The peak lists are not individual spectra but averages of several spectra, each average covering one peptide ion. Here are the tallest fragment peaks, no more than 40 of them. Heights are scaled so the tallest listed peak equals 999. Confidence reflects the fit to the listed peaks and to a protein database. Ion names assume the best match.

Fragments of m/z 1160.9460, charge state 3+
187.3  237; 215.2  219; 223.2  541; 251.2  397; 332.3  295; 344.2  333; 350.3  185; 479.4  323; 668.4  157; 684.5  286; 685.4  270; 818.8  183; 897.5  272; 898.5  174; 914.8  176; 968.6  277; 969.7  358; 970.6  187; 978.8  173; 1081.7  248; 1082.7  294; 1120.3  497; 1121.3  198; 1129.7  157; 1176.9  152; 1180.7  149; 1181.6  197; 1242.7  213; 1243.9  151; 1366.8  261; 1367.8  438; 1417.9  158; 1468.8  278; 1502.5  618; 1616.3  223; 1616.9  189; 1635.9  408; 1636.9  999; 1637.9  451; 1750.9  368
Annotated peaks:
223.2	a2
1120.3	y20 2+
1635.9	b15-H2O
251.2	b2
1750.9	b16
479.4	b4
332.3	b3-H2O or y5 2+
968.6	b18 2+
1616.3	y29 2+
1242.7	b11
350.3	b3
914.8	y16 2+
978.8	y17 2+
1417.9	y25 2+ or y12
1129.7	b10
1176.9	y21 2+
1243.9	b11 13C
Interpretation: HIVEPALQQLLPADQPGQQPASRDDLFQQLK (highly likely, 90%)
Modifications: none | Molecular formula: C154H246N44O48 | Matched intensity: 40% | Cleavages seen: 9 of 30 | Order not shown by the fragments: H1-I2, P5-L10, P12-D14, G17-Q18, Q19-K31

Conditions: Derived from Zea mays. For these spectra the fragmentation method was HCD. Fragment masses are of low resolution, good to about 0.5 m/z.